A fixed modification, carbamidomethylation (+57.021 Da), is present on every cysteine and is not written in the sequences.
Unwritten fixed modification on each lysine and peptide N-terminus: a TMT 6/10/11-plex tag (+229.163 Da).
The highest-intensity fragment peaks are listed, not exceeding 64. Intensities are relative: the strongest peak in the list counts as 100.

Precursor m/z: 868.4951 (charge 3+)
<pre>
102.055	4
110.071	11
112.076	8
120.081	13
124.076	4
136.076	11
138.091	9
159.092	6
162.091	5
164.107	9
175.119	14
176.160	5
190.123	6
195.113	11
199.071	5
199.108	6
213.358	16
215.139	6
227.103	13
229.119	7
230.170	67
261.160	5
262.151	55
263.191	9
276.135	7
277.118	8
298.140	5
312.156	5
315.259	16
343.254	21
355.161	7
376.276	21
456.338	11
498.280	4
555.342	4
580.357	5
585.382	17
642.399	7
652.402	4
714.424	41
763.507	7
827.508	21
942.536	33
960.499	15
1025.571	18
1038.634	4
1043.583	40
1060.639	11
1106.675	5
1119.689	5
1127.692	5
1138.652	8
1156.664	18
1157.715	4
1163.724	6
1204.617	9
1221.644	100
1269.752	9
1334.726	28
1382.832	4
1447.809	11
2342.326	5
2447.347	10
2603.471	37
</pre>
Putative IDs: {"ILEEIDTLILPENFKDSR": "99%"}
Calculated mass: 2602.4624 Da
Intensity explained: 72%
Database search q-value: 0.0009
Taxon: Homo sapiens
Neutral mass: 2602.463 Da
Order not fixed by the main ion series: P11-E12, N13-D16
Assigned peaks: 102.055 imm. E; 120.081 imm. F; 175.119 y(1); 199.108 int(PE-CO); 215.139 int(TL); 227.103 int(PE); 229.119 int(ID); 230.170 tag ion; 262.151 y(2); 315.259 a(1); 343.254 b(1); 456.338 b(2); 498.280 y(6)++; 585.382 b(3); 714.424 b(4); 827.508 b(5); 942.536 b(6); 960.499 int(PENFKD); 1025.571 b(7)-H2O; 1043.583 b(7); 1138.652 b(8)-H2O; 1156.664 b(8); 1204.617 y(8)-NH3; 1221.644 y(8); 1269.752 b(9); 1334.726 y(9); 1382.832 b(10); 1447.809 y(10); 2342.326 b(16); 2603.471 p

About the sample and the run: The biological source of the sample is Homo sapiens. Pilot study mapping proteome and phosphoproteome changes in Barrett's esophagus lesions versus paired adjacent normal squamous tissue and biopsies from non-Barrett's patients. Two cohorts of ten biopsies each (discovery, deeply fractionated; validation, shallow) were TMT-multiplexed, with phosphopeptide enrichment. Sample conditions: material: esophageal biopsy; multiplexed: Barrett's esophagus, paired adjacent normal and non-Barrett's control biopsies. Digestion: trypsin. The mass spectrometer was Q Exactive HF-X. Fragment m/z values are singly charged equivalents where a charge could be assigned, and as recorded otherwise.